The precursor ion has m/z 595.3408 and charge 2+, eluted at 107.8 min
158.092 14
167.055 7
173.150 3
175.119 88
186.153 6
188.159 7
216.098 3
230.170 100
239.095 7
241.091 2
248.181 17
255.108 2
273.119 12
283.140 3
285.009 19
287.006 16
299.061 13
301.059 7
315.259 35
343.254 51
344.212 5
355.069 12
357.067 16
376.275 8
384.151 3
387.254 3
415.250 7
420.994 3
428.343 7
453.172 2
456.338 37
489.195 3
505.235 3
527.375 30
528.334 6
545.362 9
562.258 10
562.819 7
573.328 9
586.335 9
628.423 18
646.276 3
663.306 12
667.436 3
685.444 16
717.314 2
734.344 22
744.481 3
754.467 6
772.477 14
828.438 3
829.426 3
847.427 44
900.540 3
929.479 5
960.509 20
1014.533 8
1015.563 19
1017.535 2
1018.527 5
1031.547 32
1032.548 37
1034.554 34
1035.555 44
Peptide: [TMT6plex]-LLATGSQDR
Confidence: 99%
Modifications: a TMT 6/10/11-plex tag on the N-terminus | Mass error: +0.4 ppm | Share of listed intensity explained: 59% | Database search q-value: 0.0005 | Observed mass: 1188.667 Da
Annotated peaks:
- y1-NH3, 158.092
- y1, 175.119
- int(SQ), 216.098
- cleaved tag, 230.170
- y2-NH3, 273.119
- a1, 315.259
- b1, 343.254
- a2, 428.343
- b2, 456.338
- y4, 505.235
- b3, 527.375
- y5, 562.258
- parent-H2O 2+, 586.335
- b4, 628.423
- y6-NH3, 646.276
- y6, 663.306
- b5-H2O, 667.436
- b5, 685.444
- y7-NH3, 717.314
- y7, 734.344
- a6, 744.481
- b6-H2O, 754.467
- b6, 772.477
- y8, 847.427
- b7, 900.540
- b8, 1015.563

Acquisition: Sampled organism(s): Homo sapiens. The sample: material: lung tissue; clinical group: never-smoker lung adenocarcinoma without EGFR or ALK alteration; extract: tryptic peptides, high-pH reversed-phase fraction, global proteome; fraction: 7. Cleavage enzyme: trypsin. Which instrument and fragmentation? Q Exactive and HCD.